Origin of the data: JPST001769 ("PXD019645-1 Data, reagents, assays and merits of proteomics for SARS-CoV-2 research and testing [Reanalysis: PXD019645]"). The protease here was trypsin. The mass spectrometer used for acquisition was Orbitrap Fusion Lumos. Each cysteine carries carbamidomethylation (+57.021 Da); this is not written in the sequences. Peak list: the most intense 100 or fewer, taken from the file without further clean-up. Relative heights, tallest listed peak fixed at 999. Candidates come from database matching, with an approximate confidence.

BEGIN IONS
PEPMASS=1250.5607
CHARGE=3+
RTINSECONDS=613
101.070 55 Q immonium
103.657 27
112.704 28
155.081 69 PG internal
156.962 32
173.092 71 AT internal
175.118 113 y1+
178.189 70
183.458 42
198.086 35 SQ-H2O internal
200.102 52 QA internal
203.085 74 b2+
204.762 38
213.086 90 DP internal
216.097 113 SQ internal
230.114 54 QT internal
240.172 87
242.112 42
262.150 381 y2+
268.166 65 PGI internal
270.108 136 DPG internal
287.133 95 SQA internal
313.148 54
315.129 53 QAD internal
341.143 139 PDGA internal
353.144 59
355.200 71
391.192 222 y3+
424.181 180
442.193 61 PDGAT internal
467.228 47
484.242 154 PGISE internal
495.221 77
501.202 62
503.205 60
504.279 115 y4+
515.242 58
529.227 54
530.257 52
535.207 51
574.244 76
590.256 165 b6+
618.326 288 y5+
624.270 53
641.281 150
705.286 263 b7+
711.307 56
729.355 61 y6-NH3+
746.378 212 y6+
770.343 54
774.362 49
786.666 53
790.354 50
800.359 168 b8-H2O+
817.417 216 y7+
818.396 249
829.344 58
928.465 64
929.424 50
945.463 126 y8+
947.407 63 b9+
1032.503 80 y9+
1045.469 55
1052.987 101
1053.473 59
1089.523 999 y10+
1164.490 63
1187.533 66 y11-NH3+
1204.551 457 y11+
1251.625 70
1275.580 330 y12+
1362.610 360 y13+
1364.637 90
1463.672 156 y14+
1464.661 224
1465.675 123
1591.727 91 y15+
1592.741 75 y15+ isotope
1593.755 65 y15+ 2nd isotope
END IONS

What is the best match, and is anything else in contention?
MATSQADIETDPGISEPDGATAQTSADGSQAQNLESR, 0.99